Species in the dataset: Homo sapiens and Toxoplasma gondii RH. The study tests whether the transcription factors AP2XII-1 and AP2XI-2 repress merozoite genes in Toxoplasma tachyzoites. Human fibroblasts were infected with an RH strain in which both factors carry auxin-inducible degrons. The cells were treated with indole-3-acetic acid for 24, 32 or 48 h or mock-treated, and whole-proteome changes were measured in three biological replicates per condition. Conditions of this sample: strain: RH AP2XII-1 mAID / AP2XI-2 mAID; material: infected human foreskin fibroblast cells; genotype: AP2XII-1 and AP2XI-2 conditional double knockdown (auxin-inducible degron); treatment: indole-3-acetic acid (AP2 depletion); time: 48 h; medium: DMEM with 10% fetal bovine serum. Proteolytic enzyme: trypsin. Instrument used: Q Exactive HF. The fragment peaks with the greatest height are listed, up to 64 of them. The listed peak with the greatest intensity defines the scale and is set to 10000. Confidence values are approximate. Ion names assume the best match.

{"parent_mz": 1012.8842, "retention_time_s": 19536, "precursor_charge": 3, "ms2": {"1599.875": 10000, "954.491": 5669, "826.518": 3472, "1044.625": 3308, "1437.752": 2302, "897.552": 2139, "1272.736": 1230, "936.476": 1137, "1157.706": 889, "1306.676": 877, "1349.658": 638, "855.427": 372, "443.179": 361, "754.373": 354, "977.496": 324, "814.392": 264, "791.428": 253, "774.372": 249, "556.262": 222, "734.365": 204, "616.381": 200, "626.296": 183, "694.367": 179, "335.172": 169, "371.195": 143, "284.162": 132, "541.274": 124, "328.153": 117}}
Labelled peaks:
m/z 1599.875: y15
m/z 954.491: b9
m/z 826.518: y8
m/z 1044.625: y10
m/z 1437.752: b14
m/z 897.552: y9
m/z 1272.736: y12
m/z 936.476: b9-H2O
m/z 1157.706: y11
m/z 1306.676: b13-H2O
m/z 855.427: b8
m/z 443.179: PETD internal
m/z 754.373: b7
m/z 791.428: y15-H2O++
m/z 556.262: PETDL internal
m/z 616.381: y6
m/z 371.195: PVSS internal
m/z 284.162: PVS internal
m/z 328.153: PET internal
Best candidate: KPAEEAQTVPVSSLPETDLFAPLALVASR [good]
Mods: none
Theoretical neutral mass: 3035.6179 Da
Error: +4.2 ppm
Matched intensity: 93%
Backbone bonds with an ion: 10 of 28
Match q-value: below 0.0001
Organism: Toxoplasma gondii
Order not shown by the fragments: K1-Q7, P10-L14, P15-T17, P22-L23, A24-R29